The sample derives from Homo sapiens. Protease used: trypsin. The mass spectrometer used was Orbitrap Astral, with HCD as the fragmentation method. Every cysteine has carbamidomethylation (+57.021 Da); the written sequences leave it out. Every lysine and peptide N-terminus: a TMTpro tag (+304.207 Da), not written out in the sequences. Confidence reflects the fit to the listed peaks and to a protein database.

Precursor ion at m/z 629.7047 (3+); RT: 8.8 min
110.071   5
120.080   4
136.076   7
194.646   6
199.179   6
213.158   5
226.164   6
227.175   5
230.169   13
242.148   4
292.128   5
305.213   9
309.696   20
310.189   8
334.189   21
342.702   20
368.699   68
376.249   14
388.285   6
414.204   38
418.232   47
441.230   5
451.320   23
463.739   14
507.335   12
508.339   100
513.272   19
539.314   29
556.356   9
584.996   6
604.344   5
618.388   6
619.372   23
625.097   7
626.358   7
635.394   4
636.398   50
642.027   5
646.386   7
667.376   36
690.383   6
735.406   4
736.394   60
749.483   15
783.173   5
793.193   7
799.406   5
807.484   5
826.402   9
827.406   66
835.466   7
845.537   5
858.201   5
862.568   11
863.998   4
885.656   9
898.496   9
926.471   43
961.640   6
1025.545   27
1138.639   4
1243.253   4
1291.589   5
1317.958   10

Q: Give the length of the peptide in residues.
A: It has 11 residues.

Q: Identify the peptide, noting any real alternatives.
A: AYQCVVLLQGK
Conf.: confident, 99%
Not ruled out: none

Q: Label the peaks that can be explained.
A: Y immonium = 136.08, int LL-CO = 199.18, int VL = 213.16, y1++ = 226.16, int LL = 227.18, int LQ = 242.15, int YQ = 292.13, cleaved tag = 305.21, y3-NH3++ = 310.19, b1 = 376.25, y1 = 451.32, y2 = 508.34, b2 = 539.31, y3-H2O = 618.39, y3-NH3 = 619.37, y3 = 636.40, b3 = 667.38, y4 = 749.48, a4 = 799.41, b4 = 827.41, y5-NH3 = 845.54, y5 = 862.57, b5 = 926.47, y6 = 961.64, b6 = 1025.55, b7 = 1138.64

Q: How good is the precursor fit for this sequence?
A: With a calculated m/z of 629.7054, the error comes to -1.2 ppm.